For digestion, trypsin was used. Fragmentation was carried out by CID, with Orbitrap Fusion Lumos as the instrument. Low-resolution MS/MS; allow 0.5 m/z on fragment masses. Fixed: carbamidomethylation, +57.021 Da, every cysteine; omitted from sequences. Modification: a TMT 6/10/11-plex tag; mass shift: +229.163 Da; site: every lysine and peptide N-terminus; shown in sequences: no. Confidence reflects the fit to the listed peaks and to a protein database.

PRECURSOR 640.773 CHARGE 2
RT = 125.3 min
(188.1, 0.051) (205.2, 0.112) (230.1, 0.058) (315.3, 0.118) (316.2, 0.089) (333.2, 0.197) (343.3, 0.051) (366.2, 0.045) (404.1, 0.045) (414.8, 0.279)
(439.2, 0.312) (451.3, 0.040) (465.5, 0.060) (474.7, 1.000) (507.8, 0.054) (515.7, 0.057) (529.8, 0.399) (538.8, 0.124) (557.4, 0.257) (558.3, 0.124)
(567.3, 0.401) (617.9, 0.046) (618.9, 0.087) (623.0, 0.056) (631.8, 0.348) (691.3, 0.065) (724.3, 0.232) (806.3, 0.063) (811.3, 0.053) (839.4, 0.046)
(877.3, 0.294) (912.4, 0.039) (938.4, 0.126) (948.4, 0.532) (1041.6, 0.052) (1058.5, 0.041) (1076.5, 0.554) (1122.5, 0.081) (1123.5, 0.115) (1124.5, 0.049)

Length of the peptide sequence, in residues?
9 residues.

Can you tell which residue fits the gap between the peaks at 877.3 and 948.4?
The gap is 71.1, which matches alanine (A), residue mass 71.0.

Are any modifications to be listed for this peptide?
No modification to report.

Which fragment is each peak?
188.1 [y1-NH3] | 205.2 [y1] | 315.3 [y2-H2O] | 333.2 [y2] | 404.1 [y3] | 631.8 [prec-H2O++] | 691.3 [b4] | 806.3 [b5] | 877.3 [b6] | 948.4 [b7] | 1058.5 [b8-H2O] | 1076.5 [b8]

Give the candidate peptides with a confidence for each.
{"DCGEDAAQW": "99%"}

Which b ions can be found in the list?
b4, b5, b6, b7 and b8.